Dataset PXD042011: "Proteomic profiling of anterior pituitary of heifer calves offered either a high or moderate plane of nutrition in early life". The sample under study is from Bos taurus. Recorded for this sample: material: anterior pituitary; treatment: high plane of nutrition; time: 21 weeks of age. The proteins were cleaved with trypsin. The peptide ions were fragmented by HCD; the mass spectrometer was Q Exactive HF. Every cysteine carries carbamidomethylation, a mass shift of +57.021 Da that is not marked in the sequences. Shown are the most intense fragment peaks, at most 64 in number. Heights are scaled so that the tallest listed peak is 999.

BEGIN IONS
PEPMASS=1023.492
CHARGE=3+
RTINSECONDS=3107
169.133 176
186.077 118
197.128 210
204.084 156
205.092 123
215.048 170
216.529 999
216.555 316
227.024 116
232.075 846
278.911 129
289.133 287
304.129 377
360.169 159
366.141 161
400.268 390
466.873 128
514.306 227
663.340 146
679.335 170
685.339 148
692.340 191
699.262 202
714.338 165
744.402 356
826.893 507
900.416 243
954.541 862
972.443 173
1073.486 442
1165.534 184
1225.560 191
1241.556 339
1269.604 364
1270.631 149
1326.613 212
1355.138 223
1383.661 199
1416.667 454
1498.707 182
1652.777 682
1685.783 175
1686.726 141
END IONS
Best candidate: ACKPDLSAETPVFPGN[Deamidated]GDEQPLTENPRK (90%)
Molecular formula: C131H206N36O47S | Cleavages seen: 13 of 27 | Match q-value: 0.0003 | Measured neutral mass: 3067.454 Da
Assignments: 169.133 -> int. PV-CO | 197.128 -> int. PV | 204.084 -> a_2+ | 232.075 -> b_2+ | 289.133 -> int. CK | 360.169 -> b_3+ | 400.268 -> y_3+ | 514.306 -> y_4+ | 685.339 -> b_6+ | 692.340 -> y_12++ | 744.402 -> y_6+ | 826.893 -> y_15++ | 900.416 -> y_16++ | 954.541 -> y_8+ | 972.443 -> b_9+ | 1073.486 -> b_10+ | 1269.604 -> b_12+ | 1326.613 -> b_25-NH3++ | 1355.138 -> y_25++ | 1383.661 -> y_12+ | 1416.667 -> b_13+ | 1498.707 -> y_13+ | 1652.777 -> y_15+ | 1685.783 -> b_16+